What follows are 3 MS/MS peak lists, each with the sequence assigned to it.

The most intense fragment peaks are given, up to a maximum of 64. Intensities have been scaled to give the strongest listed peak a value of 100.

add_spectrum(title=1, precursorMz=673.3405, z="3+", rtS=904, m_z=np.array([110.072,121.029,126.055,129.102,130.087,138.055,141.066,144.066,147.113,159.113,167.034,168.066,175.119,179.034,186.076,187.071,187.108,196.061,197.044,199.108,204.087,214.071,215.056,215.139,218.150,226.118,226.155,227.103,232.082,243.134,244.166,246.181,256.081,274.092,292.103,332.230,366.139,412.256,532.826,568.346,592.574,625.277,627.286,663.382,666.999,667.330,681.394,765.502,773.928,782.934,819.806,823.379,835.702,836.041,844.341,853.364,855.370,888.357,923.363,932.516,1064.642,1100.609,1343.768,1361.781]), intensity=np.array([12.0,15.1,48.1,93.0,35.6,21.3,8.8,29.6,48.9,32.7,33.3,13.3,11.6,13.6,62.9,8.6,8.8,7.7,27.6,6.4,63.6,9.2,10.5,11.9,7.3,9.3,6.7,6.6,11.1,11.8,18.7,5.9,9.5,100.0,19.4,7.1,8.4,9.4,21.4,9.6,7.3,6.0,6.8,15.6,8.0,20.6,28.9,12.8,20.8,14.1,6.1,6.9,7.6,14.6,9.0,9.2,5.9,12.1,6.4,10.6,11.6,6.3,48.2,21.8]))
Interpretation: EPAPTTPKKPAPK with O-linked sugar of composition HexNAc1Hex1NeuAc1 (+656.228 Da) (unlocalised)
Probability correct: 90%
Alternatives: none close
Peak labels: y1-H2O+ 129.102; y1-NH3+ 130.087; HexNAc fragment oxonium 138.055; HexNAc fragment oxonium 144.066; y1+ 147.113; HexNAc-2H2O oxonium 168.066; HexNAc-H2O oxonium 186.076; a2+ 199.108; HexNAc oxonium 204.087; y2-H2O+ 226.155; b2+ 227.103; y2+ 244.166; NeuAc-H2O oxonium 274.092; NeuAc oxonium 292.103; HexHexNAc oxonium 366.139; y4+ 412.256; y10++ 532.826; y11++ 568.346; Y0++ 681.394; y7+ 765.502; Y1++ 782.934; b9-H2O+ 932.516; y10+ 1064.642; b11-H2O+ 1100.609; Y0+ 1361.781

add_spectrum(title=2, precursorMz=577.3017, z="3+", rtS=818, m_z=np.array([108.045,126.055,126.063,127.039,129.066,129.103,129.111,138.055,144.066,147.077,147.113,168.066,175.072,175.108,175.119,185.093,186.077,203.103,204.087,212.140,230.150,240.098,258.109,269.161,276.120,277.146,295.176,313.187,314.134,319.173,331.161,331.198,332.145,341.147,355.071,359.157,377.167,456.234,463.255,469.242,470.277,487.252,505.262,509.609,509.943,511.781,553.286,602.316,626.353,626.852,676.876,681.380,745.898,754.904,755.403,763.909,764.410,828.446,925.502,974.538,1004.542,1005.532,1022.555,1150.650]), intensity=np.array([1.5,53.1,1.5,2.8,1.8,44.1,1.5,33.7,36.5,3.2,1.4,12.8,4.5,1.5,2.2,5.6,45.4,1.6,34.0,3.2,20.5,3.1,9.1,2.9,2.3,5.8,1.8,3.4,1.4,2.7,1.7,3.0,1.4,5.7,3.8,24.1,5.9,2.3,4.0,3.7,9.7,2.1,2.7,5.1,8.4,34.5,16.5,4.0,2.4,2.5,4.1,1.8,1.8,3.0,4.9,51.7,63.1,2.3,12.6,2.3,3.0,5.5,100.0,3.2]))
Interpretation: SSTTKPPFKPHGSR with O-linked sugar of composition HexNAc1 (+203.079 Da) (unlocalised)
Probability correct: 90%
Alternatives: none close
Peak labels: HexNAc fragment oxonium 138.055; HexNAc fragment oxonium 144.066; a2+ 147.077; HexNAc-2H2O oxonium 168.066; b2+ 175.072; TT-CO internal 175.108; y1+ 175.119; TT-H2O internal 185.093; HexNAc-H2O oxonium 186.077; TT internal 203.103; HexNAc oxonium 204.087; TK-H2O internal 212.140; TK internal 230.150; b3-H2O+ 258.109; b3+ 276.120; y5++ 277.146; TTK-H2O internal 313.187; y3+ 319.173; TTK internal 331.198; b4-H2O+ 359.157; b4+ 377.167; y4+ 456.234; y8++ 463.255; KPPF internal 470.277; b5-H2O+ 487.252; b5+ 505.262; Y0+++ 509.609; Y0+++ M+1 509.943; y9++ 511.781; y5+ 553.286; b6+ 602.316; y11++ 626.353; y11++ M+1 626.852; y12++ 676.876; y6+ 681.380; Y0++ 763.909; Y0++ M+1 764.410; y7+ 828.446; y8+ 925.502; b9+ 974.538; y9-H2O+ 1004.542; y9-NH3+ 1005.532; y9+ 1022.555; y10+ 1150.650

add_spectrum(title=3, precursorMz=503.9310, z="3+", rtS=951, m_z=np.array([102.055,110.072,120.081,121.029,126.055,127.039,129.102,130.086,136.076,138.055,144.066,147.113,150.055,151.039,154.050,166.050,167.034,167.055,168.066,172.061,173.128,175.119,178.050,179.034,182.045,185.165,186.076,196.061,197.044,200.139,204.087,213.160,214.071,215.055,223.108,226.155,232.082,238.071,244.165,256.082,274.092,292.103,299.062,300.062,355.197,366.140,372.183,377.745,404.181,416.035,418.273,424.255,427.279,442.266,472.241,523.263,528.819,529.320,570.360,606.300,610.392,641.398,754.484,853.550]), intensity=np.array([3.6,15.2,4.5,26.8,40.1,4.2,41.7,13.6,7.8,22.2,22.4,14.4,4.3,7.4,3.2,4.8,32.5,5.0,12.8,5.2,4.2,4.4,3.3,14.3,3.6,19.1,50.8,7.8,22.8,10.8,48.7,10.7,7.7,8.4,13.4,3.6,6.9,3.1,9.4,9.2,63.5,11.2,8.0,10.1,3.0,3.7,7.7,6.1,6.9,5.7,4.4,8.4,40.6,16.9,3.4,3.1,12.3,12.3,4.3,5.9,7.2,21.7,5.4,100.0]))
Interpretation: VLAKPT[Glycan:O-HexNAc1Hex1NeuAc1]PK
Probability correct: 90%
Alternatives: none close
Error: +0.2 ppm; Protein match: Proteoglycan 4 (PRG4, Q92954); Species: Homo sapiens
Peak labels: y1-H2O+ 129.102; y1-NH3+ 130.086; HexNAc fragment oxonium 138.055; HexNAc fragment oxonium 144.066; y1+ 147.113; HexNAc-2H2O oxonium 168.066; a2+ 185.165; HexNAc-H2O oxonium 186.076; AK internal 200.139; HexNAc oxonium 204.087; b2+ 213.160; y2-H2O+ 226.155; y2+ 244.165; NeuAc-H2O oxonium 274.092; NeuAc oxonium 292.103; HexHexNAc oxonium 366.140; y7++ 377.745; y4-H2O+ 424.255; Y0++ 427.279; y4+ 442.266; Y1++ 528.819; Y1++ M+1 529.320; y5+ 570.360; b6+ 610.392; y6+ 641.398; y7+ 754.484; Y0+ 853.550

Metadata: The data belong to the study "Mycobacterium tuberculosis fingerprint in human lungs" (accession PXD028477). Species in the dataset: Homo sapiens and Mycobacterium tuberculosis H37Rv. Enzyme used for proteolysis: trypsin. Instrument of acquisition: Q Exactive HF-X.